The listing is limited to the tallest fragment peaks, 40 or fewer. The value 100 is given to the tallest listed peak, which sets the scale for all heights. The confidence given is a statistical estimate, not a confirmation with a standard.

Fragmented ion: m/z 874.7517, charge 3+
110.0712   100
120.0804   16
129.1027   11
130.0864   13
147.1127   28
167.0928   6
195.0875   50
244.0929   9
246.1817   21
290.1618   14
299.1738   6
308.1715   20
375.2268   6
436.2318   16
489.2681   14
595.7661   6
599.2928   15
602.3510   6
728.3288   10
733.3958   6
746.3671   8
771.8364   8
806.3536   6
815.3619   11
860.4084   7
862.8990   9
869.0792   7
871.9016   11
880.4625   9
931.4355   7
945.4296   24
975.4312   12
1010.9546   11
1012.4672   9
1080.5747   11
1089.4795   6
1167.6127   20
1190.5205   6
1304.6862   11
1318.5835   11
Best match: HGIQYFNN[+0.9840]NTQHSSLFMLNEVK (0.90)
Calculated mass: 2621.2333 Da
Mass error: -0.0 ppm
Explained intensity: 99%
Bond coverage: 20 of 21
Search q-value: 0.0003
Protein match: Kininogen-1 (KNG1, P01042)
Residues: 162-183
Taxon: Homo sapiens
Observed mass: 2621.233 Da
Residues whose order the peaks leave open: H1-G2
Peak assignments:
110.0712   100 "H immonium"
120.0804   16 "F immonium"
129.1027   11 "y1-H2O"
130.0864   13 "y1-NH3"
147.1127   28 "y1"
167.0928   6 "a2"
195.0875   50 "b2"
244.0929   9 "internal-NE"
246.1817   21 "y2"
290.1618   14 "b3-H2O"
299.1738   6 "internal-GIQ"
308.1715   20 "b3"
375.2268   6 "y3"
436.2318   16 "b4"
489.2681   14 "y4"
595.7661   6 "b10++"
599.2928   15 "b5"
602.3510   6 "y5"
728.3288   10 "b12++"
733.3958   6 "y6"
746.3671   8 "b6"
771.8364   8 "b13++"
806.3536   6 "b14-H2O++"
815.3619   11 "b14++"
860.4084   7 "b7"
862.8990   9 "b15-H2O++"
869.0792   7 "prec-NH3+++"
871.9016   11 "b15++"
880.4625   9 "y7"
931.4355   7 "?"
945.4296   24 "b16++"
975.4312   12 "b8"
1010.9546   11 "b17++"
1012.4672   9 "y17++"
1080.5747   11 "y9"
1089.4795   6 "b9"
1167.6127   20 "y10"
1190.5205   6 "b10"
1304.6862   11 "y11"
1318.5835   11 "b11"

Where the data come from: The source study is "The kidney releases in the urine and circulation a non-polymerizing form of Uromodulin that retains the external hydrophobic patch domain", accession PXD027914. The biological source of the sample is Homo sapiens. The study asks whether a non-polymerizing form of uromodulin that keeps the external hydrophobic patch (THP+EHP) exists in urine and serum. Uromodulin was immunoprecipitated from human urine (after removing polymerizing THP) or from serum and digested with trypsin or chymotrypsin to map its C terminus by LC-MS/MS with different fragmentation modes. Protease: trypsin. The fragmentation method was HCD.